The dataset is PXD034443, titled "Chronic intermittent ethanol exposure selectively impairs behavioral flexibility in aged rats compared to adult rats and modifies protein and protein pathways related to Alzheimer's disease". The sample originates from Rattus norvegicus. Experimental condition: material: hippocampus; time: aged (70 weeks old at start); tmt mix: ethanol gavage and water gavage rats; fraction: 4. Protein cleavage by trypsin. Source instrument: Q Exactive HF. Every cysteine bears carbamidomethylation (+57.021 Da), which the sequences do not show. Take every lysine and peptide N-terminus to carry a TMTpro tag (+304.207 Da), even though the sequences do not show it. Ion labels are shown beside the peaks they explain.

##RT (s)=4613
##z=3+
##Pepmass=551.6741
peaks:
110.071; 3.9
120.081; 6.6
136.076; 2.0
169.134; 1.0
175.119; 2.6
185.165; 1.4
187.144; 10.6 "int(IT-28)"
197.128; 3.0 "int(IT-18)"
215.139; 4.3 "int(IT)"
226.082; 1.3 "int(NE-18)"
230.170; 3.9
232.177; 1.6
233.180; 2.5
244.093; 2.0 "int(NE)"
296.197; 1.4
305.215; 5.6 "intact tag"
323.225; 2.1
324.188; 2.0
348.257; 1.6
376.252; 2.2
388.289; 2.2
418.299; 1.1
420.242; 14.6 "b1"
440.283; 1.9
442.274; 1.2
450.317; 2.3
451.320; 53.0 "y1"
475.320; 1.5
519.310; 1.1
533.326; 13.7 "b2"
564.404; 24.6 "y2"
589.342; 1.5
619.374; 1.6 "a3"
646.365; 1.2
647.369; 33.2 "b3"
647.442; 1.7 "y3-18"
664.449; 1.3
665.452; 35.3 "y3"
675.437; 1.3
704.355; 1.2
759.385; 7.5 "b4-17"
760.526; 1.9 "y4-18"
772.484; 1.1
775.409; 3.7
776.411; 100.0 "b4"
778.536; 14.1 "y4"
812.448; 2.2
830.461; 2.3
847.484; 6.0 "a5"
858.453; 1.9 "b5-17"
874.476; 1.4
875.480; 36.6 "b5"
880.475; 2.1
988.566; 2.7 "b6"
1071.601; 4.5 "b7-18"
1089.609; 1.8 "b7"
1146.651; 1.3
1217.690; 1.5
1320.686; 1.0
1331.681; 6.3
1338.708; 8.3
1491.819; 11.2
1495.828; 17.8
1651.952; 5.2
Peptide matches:
- DLNEVITIK [almost certain, 99%]
PTMs: only the fixed ones
Chemical formula: C62[13C]14H131N13[15N]4O22
Precursor error: -0.1 ppm
Matched intensity: 76%
Cleavages seen: 8 of 8
Protein match: Golgin B1 (Golgb1, G3V6A8)
Position in protein: 2516-2524
Species: Rattus norvegicus
Precursor neutral mass: 1652.000 Da
Residues whose order the peaks leave open: none